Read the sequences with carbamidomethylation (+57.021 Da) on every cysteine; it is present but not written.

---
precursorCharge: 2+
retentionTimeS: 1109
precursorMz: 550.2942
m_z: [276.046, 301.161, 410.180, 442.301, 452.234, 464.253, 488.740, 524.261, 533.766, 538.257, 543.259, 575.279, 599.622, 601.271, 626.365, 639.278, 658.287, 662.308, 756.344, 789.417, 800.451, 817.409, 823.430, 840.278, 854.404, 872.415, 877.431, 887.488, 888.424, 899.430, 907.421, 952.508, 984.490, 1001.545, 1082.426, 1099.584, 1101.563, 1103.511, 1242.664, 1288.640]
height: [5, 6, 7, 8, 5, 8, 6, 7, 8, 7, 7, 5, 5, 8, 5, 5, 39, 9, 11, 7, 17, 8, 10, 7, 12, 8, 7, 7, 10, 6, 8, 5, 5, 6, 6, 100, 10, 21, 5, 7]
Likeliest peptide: QS(-h2o)LTMDPVVK
Assignment confidence: 30%
Other possibilities: anything else (confidence 70%)
Peak identities:
442.301 → y4
789.417 → y7
543.259 → b5
658.287 → b6
854.404 → b8
1099.584 → parent

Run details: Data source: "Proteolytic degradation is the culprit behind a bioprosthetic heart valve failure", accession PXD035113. Organism of origin: Homo sapiens. The proteins had been digested by trypsin. What were the spectra measured on? maXis.